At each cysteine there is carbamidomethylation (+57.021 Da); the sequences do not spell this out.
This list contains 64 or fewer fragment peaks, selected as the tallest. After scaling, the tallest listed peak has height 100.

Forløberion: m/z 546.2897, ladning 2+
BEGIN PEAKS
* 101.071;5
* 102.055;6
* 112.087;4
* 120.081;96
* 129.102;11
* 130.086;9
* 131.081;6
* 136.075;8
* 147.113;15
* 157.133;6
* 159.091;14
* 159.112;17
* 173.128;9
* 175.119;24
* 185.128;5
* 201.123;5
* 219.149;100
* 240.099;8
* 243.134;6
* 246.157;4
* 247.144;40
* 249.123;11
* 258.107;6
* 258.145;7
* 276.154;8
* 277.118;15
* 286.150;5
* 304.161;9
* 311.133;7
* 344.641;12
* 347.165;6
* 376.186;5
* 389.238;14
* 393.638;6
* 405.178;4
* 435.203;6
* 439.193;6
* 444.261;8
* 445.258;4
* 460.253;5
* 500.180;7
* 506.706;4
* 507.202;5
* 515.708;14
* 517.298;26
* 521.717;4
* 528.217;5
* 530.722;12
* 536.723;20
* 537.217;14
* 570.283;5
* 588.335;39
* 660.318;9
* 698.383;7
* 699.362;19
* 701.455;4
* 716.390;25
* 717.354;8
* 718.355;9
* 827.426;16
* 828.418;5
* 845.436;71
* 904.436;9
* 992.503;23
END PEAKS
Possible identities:
#1 VFEQAGALEK (secure, 99%)
Molecular formula: C49H78N12O16; Theoretical neutral mass: 1090.5659 Da; Mass error: -0.9 ppm
Fragment matches:
m/z 147.113: y1
m/z 276.154: y2
m/z 389.238: y3
m/z 517.298: y5
m/z 588.335: y6
m/z 716.390: y7
m/z 845.436: y8
m/z 992.503: y9
m/z 247.144: b2
m/z 376.186: b3
m/z 129.102: y1-H2O
m/z 130.086: y1-NH3
m/z 258.145: y2-H2O
m/z 698.383: y7-H2O
m/z 699.362: y7-NH3
m/z 827.426: y8-H2O
m/z 219.149: a2
m/z 157.133: internal-AL-CO
m/z 185.128: internal-AL
m/z 240.099: internal-EQ-H2O
m/z 243.134: internal-LE
m/z 249.123: internal-FE-CO
m/z 258.107: internal-EQ
m/z 277.118: internal-FE
m/z 405.178: internal-FEQ
m/z 101.071: Imm-Q
m/z 102.055: Imm-E
m/z 120.081: Imm-F

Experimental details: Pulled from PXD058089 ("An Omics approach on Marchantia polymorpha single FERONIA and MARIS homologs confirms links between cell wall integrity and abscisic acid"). Sample from Marchantia polymorpha. Sample conditions: run type: fraction series; material: thallus with rhizoids; pooled conditions: Tak-1, Tak-2, Mpfer-1, Mpmri-1; extract: strong cation exchange fractionation; fraction: SCX fraction 6. Digestion enzyme: trypsin. For these measurements the instrument was Q Exactive Plus and fragmentation was done by HCD.